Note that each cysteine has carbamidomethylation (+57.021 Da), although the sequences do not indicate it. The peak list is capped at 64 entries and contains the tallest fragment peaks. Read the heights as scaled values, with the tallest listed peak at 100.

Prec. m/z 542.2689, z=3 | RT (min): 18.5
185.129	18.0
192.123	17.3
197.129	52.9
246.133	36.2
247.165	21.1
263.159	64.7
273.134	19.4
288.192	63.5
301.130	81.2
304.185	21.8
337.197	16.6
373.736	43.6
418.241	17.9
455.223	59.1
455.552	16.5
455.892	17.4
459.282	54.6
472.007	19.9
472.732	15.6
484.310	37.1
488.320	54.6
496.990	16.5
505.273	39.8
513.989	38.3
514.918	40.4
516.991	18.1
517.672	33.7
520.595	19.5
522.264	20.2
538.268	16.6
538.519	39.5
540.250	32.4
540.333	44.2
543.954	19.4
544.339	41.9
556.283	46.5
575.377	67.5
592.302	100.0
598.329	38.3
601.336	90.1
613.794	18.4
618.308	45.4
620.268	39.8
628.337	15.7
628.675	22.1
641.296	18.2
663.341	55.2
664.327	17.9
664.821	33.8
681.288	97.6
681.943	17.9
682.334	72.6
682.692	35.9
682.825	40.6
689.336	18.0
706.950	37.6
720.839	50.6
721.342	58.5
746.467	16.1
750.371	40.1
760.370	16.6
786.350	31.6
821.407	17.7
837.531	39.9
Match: ALSKQEM(+15.99)ASASSSQR(+28.03)
Confidence: high
Precursor mass error: -2.3 ppm
Cleavages seen: 7 of 14
Observed mass: 1623.785 Da
Ion assignments: 592.302 is y5, 721.342 is y13^2+i, 663.341 is y6, 720.839 is y13^2, 750.371 is y7, 505.273 is y4, 185.129 is b2, 418.241 is y3, 821.407 is y8, 472.732 is b9-H2O^2

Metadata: Organism(s): Homo sapiens. Six colorectal cancer cell lines were exposed to lipopolysaccharide or left untreated to mimic perioperative bacterial product exposure. Their secretomes were split into soluble and extracellular vesicle fractions and profiled by label-free proteomics. The sample: health: colorectal cancer. Protein digestion was performed with trypsin. Acquisition details: instrument Q Exactive, fragmentation HCD.